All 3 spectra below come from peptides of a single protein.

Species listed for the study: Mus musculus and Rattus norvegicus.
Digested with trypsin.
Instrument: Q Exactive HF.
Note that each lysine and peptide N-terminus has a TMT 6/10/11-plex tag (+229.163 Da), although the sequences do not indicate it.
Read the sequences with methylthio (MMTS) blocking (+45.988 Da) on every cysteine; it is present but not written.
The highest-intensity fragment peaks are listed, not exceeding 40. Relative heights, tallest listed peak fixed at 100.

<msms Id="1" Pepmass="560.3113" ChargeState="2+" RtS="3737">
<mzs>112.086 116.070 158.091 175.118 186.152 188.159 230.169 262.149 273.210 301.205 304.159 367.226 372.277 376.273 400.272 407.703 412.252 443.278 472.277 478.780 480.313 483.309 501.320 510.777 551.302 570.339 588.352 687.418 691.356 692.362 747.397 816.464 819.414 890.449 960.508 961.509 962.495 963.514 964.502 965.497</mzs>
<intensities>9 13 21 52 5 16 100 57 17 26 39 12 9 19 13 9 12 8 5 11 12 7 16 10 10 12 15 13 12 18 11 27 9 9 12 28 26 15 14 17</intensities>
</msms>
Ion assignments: y1 +R = 175.118 | y2 +E = 304.159 | y7 = 819.414 | b1 +A = 301.205 | b2 +V = 400.272 | b3 +T = 501.320 | b4 +S = 588.352 | b5 +V = 687.418 | b6 +E = 816.464 | y1-NH3 = 158.091 | b3-H2O = 483.309 | b4-H2O = 570.339 | a1 = 273.210 | a2 = 372.277 | prec-H2O 2+ = 551.302 | immonium R-NH3 = 112.086 | cleaved tag = 230.169
Assignment: AVTSVEER
Chance of being right: 99%
Not ruled out: none

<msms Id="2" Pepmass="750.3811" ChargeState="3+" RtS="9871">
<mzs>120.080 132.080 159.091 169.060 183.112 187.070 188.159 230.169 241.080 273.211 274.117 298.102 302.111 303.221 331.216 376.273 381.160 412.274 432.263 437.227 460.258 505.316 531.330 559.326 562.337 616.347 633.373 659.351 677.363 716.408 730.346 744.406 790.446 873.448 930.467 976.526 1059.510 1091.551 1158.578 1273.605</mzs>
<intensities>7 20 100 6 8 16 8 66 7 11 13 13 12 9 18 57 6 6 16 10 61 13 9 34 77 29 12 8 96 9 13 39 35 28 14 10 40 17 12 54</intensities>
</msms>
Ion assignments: y1 +K = 376.273 | y2 +E = 505.316 | y3 +G = 562.337 | y4 +D = 677.363 | y5 +L = 790.446 | y6 +W = 976.526 | y7 +D = 1091.551 | b1 +T = 331.216 | b2 +E = 460.258 | b3 +V = 559.326 | b4 +G = 616.347 | b5 +Q = 744.406 | b6 +E = 873.448 | b7 +G = 930.467 | b8 +E = 1059.510 | b9 +V = 1158.578 | b10 +D = 1273.605 | y4-H2O = 659.351 | a1 = 303.221 | a2 = 432.263 | a3 = 531.330 | a5 = 716.408 | int. EG-H2O = 169.060 | int. EG = 187.070 | int. DW-CO = 274.117 | int. DW = 302.111 | immonium W = 159.091 | cleaved tag = 230.169
Assignment: TEVGQEGEVDWLDGEK
Chance of being right: 99%
Not ruled out: none

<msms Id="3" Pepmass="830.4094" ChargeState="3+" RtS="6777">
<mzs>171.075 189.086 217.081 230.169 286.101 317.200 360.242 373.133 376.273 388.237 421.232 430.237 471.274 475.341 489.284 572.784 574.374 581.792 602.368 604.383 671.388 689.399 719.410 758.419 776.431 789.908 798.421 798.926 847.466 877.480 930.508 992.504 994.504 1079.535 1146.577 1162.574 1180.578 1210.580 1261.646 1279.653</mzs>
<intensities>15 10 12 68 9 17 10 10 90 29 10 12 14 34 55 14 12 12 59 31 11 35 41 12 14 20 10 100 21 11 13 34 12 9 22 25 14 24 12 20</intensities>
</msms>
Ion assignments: y1 +K = 376.273 | y2 +V = 475.341 | y3 +E = 604.383 | y4 +D = 719.410 | y5 +Q = 847.466 | y6 +M(ox) = 994.504 | y8 +SE = 1210.580 | b1 +S = 317.200 | b2 +A = 388.237 | b3 +T = 489.284 | b4 +L = 602.368 | b5 +S = 689.399 | b6 +S = 776.431 | b7 +T = 877.480 | b8 +D = 992.504 | b9 +S = 1079.535 | b10 +T = 1180.578 | b11 +V = 1279.653 | y6-CH4SO = 930.508 | y8-CH4SO = 1146.577 | b3-H2O = 471.274 | b5-H2O = 671.388 | b6-H2O = 758.419 | b10-H2O = 1162.574 | b11-H2O = 1261.646 | a2 = 360.242 | a4 = 574.374 | int. ST-H2O = 171.075 | int. ST = 189.086 | int. TD = 217.081 | int. QDE = 373.133 | cleaved tag = 230.169
Assignment: SATLSSTDSTVSEM(ox)QDEVK
Chance of being right: 99%
Not ruled out: none

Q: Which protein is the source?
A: A-kinase anchor protein 12 (Akap12, Q5QD51, Rattus norvegicus).